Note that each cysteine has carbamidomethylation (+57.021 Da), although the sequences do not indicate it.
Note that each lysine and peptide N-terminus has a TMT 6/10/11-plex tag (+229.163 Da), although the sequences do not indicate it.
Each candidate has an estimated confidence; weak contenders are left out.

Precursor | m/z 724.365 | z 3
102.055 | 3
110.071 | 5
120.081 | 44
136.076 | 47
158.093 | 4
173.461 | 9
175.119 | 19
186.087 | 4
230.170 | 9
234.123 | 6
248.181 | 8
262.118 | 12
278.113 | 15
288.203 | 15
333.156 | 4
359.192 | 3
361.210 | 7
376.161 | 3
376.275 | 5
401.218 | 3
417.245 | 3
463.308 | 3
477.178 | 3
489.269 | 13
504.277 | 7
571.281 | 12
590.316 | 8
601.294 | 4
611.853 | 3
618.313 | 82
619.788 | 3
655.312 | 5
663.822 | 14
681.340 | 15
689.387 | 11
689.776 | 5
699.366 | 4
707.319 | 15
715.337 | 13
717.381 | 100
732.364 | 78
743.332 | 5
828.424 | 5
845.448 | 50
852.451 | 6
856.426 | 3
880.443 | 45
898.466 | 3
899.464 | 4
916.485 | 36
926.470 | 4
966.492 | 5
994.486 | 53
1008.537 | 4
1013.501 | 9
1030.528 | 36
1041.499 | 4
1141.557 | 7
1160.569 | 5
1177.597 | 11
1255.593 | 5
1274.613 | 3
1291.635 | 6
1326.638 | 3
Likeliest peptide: MQEVYNFNAINNSEIR, probability 99%
Modifications: only the fixed ones | Calculated mass: 2170.0680 Da | Explained intensity: 86% | Bond coverage: 14 of 15 | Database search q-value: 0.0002 | From protein: Leukotriene A-4 hydrolase (LTA4H, P09960) | Position in protein: 521-536 | Stretches of unproven order: none
Annotated peaks: E immonium (102.055); F immonium (120.081); Y immonium (136.076); y(1)-17 (158.093); y(1) (175.119); NA internal (186.087); intact tag (230.170); NF-28 internal (234.123); NF internal (262.118); YN internal (278.113); y(2) (288.203); FNA internal (333.156); b(1) (361.210); NFN internal (376.161); y(3) (417.245); b(2) (489.269); y(4) (504.277); a(3) (590.316); b(3) (618.313); a(4) (689.387); b(4)-18 (699.366); y(6)-17 (715.337); b(4) (717.381); y(6) (732.364); y(7)-17 (828.424); y(7) (845.448); a(5) (852.451); b(5) (880.443); y(8)-18 (898.466); y(8)-17 (899.464); y(8) (916.485); a(6) (966.492); b(6) (994.486); y(9)-17 (1013.501); y(9) (1030.528); b(7) (1141.557); y(10)-17 (1160.569); y(10) (1177.597); b(8) (1255.593); y(11)-17 (1274.613); y(11) (1291.635); b(9) (1326.638)

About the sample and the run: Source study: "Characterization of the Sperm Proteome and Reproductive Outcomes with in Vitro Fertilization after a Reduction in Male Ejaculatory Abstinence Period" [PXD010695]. Material from Homo sapiens was analysed. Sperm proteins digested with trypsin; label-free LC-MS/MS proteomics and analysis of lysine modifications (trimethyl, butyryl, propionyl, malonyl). The sample: material: sperm from semen; clinical group: normal. Digestion protease: trypsin. Spectra from Orbitrap Fusion, fragmentation method HCD.